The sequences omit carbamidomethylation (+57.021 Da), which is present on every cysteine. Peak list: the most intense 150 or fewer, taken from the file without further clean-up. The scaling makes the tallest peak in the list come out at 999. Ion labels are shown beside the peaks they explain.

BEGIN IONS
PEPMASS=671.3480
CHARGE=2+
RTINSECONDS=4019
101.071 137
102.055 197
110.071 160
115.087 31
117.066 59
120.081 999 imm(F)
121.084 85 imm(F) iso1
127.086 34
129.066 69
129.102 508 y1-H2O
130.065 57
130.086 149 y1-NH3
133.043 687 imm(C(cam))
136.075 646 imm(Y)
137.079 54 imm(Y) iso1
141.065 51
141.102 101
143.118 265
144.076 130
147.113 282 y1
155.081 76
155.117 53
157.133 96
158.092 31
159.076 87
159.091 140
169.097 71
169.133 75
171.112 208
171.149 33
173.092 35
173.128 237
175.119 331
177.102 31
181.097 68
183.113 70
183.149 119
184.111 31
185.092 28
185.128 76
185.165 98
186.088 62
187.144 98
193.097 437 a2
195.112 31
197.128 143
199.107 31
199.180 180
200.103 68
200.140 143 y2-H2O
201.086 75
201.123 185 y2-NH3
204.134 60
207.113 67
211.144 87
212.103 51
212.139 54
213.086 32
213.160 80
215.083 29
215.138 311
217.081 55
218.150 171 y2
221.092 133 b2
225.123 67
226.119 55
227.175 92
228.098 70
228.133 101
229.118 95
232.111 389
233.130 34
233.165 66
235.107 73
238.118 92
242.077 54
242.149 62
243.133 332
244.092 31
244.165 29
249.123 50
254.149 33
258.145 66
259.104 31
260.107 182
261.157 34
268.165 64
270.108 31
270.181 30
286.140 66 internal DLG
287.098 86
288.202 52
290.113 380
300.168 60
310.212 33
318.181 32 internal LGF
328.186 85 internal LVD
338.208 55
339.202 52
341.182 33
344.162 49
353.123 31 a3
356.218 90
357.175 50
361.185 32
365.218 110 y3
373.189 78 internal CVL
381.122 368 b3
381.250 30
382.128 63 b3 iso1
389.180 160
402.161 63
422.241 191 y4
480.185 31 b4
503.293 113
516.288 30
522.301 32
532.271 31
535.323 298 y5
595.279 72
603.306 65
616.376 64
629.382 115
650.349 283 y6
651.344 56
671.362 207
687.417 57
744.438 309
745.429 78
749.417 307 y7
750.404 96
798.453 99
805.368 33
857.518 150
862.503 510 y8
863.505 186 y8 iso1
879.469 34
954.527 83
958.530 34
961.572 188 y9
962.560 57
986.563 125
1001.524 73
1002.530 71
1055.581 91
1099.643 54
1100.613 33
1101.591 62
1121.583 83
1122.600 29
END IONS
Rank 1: GYCVLVDLGFAK, high, 99%
Mods: only the fixed ones; Chemical formula: C62H96N14O17S; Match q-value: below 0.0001; Protein: Uncharacterized protein (PTTT1_LOCUS3872, A0A8J9X0I1); Measured neutral mass: 1340.681 Da

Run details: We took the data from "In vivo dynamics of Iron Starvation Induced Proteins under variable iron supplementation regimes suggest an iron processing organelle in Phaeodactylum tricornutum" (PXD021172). The biological material was derived from Phaeodactylum tricornutum. Recorded for this sample: material: cells. The peptides result from digestion with trypsin. The instrument in this experiment was Q Exactive Plus.